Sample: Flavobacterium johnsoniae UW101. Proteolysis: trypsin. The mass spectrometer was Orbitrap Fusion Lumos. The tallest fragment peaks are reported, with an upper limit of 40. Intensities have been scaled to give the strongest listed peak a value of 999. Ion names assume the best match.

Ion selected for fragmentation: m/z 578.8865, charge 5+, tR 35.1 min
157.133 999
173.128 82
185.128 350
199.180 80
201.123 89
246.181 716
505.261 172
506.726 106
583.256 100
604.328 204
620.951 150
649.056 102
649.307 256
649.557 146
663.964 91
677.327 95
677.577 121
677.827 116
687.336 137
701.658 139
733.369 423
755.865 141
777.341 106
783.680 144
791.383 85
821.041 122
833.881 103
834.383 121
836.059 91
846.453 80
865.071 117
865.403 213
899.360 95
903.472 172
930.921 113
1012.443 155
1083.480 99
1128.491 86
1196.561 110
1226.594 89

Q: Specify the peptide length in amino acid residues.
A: The peptide has 27 residues.

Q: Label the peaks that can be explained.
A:
* 246.181 = y2 +VK
* 505.261 = y5 +SGD
* 604.328 = y6 +V
* 733.369 = y7 +E
* 846.453 = y8 +I
* 903.472 = y9 +G
* 1226.594 = y12 +ADH
* 687.336 = y13²⁺ +F
* 755.865 = y14²⁺ +H
* 791.383 = y15²⁺ +A
* 836.059 = y23³⁺
* 865.071 = y24³⁺ +S
* 185.128 = b2 +AL
* 1196.561 = b11
* 157.133 = a2
* 173.128 = int LS-CO
* 201.123 = int LS
* 865.403 = y24³⁺ M+1

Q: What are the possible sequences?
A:
* ALLSSSHHYAEIAHFADHGIEVSGDVK (0.99)

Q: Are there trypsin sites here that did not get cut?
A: No.